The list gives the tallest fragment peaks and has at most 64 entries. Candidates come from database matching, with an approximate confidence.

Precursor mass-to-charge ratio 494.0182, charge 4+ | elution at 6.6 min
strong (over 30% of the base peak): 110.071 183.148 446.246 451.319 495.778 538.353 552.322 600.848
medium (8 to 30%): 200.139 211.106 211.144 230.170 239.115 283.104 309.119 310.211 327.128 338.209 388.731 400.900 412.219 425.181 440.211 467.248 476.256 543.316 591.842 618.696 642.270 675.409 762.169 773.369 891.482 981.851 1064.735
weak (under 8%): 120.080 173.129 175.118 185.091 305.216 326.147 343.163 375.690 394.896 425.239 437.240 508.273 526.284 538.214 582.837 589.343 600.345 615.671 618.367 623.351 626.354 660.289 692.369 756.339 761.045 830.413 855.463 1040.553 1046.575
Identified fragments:
m/z 600.848: y8++
m/z 538.353: y2
m/z 552.322: y7++
m/z 110.071: immonium H
m/z 495.778: y6++
m/z 446.246: y5++
m/z 183.148: internal-LP-CO
m/z 451.319: y1
m/z 327.128: b3-H2O
m/z 388.731: y4++
m/z 211.144: internal-LP
m/z 338.209: y3++
m/z 400.900: y8+++
m/z 239.115: internal-TH
m/z 675.409: y3
m/z 891.482: y5
m/z 440.211: b4-H2O
m/z 543.316: y7-H2O++
m/z 591.842: y8-H2O++
m/z 310.211: internal-PLV
m/z 773.369: b7
m/z 642.270: b6-H2O
m/z 326.147: internal-THS
m/z 305.216: intact tag
m/z 437.240: y5-H2O++
m/z 756.339: b7-NH3
m/z 526.284: internal-PLVDT
m/z 343.163: internal-NLD
m/z 425.239: internal-PLVD
m/z 660.289: b6
Proposed sequence: ETNLDSLPLVDTHSK(tmtpro)
Confidence: 0.99
Modifications: a TMTpro tag on K15 | Chemical formula: C79[13C]7H142N20[15N]2O30 | Mass error: -0.0 ppm | Intensity explained: 71% | Backbone bonds with an ion: 9 of 14 | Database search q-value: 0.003 | Protein: Vimentin (VIM, P08670) | Position in protein: 425-439 | Taxon: Homo sapiens | Observed mass: 1972.044 Da | Order taken from the database: E1-S6

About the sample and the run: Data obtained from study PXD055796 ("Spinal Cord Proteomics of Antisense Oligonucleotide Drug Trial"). Taxon: Homo sapiens. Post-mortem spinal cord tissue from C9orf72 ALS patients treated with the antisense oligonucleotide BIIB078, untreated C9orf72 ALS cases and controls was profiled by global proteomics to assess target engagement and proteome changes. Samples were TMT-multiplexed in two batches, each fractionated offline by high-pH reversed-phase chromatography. The digestion used trypsin. Fragmentation was carried out by HCD, with Orbitrap Astral as the instrument.